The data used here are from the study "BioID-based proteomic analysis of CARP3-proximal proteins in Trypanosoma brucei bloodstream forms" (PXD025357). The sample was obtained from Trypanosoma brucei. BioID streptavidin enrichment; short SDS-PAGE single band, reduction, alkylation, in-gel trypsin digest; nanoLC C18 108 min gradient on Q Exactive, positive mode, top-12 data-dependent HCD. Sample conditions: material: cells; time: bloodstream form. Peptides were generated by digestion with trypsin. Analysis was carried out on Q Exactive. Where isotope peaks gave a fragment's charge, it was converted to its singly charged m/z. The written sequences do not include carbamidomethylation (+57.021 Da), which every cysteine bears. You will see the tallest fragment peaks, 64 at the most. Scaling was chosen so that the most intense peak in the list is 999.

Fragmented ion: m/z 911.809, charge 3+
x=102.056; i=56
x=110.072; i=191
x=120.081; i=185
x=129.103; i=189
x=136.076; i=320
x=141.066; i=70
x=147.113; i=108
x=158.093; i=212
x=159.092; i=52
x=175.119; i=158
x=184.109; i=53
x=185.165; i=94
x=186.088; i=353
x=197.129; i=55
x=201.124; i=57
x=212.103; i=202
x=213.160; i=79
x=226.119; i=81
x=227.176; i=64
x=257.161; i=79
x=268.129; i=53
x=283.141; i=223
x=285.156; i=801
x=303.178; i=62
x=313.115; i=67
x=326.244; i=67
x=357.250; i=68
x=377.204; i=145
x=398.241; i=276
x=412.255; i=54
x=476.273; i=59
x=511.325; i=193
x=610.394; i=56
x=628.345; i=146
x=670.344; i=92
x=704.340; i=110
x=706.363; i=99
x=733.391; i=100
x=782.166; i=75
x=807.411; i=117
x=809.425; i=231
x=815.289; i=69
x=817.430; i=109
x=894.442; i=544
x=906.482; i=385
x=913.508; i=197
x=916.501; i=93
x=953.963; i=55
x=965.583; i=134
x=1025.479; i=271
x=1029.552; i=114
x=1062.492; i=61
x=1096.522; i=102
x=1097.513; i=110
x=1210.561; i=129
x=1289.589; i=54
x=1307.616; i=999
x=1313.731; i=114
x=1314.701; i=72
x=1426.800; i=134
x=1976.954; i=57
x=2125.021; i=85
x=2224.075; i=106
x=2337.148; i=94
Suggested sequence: NAVLLVFANKQDLPNAMSTTEVTEK
Probability: 0.99
PTMs: none
Chemical formula: C119H197N31O40S
Theoretical neutral mass: 2732.4055 Da
Matched intensity: 63%
Observed mass: 2732.405 Da
Residues whose order the peaks leave open: N1-A2, A8-D12, T20-E21, T23-E24
Interpreted peaks: E immonium at 102.056, F immonium at 120.081, y1-H2O at 129.103, y1 at 147.113, a2 at 158.093, int PN-CO at 184.109, int VL-CO at 185.165, b2 at 186.088, int VT at 201.124, int PN at 212.103, int VL at 213.160, int LL at 227.176, a3 at 257.161, b3-NH3 at 268.129, int PNA at 283.141, b3 at 285.156, int VLL at 326.244, y3 at 377.204, b4 at 398.241, y4 at 476.273, b5 at 511.325, b6 at 610.394, y6 at 706.363, y7 at 807.411, y8 at 894.442, y9 at 1025.479, y10 at 1096.522, y11 at 1210.561, y12 at 1307.616, b12 at 1313.731, b13 at 1426.800, y18 at 1976.954